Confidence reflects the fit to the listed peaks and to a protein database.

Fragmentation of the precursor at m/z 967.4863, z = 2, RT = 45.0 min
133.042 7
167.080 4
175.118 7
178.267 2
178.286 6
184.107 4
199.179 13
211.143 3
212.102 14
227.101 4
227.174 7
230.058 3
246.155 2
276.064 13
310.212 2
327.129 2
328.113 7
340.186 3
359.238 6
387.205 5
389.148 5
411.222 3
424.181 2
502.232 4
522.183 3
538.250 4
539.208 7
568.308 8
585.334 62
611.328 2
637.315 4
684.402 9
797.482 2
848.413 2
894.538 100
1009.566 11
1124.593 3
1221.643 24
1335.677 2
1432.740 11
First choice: LLC[Carbamidomethyl]DPNPDDPLVPEIAR
Est. probability: 0.99
Close rivals: none in contention
Modified residues: carbamidomethylation on C3 | Bond coverage: 14 of 16 | Cleavage: one end was not made by the enzyme
Matched peaks:
133.042 7 imm C(cam)
167.080 4 n/a
175.118 7 y1
178.267 2 n/a
178.286 6 n/a
184.107 4 internal PN-CO
199.179 13 a2
211.143 3 internal PL
212.102 14 internal PN
227.101 4 internal PE
227.174 7 b2
230.058 3 n/a
246.155 2 y2
276.064 13 internal C[Carbamidomethyl]D
310.212 2 internal PLV
327.129 2 internal DPN
328.113 7 internal PDD
340.186 3 internal PEI
359.238 6 y3
387.205 5 b3
389.148 5 internal LC[Carbamidomethyl]D
411.222 3 internal PEIA
424.181 2 internal DPNP
502.232 4 b4
522.183 3 n/a
538.250 4 internal PDDPL
539.208 7 internal PNPDD
568.308 8 y5-NH3
585.334 62 y5
611.328 2 y11++
637.315 4 internal PDDPLV
684.402 9 y6
797.482 2 y7
848.413 2 n/a
894.538 100 y8
1009.566 11 y9
1124.593 3 y10
1221.643 24 y11
1335.677 2 y12
1432.740 11 y13

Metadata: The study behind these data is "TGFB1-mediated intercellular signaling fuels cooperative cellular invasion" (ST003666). The biological source of the sample is Homo sapiens. The sample: material: conditioned medium; strain: leader subpopulation. Protease: trypsin. MS2 spectra: HCD, acquired on Thermo Orbitrap Fusion Lumos Tribrid.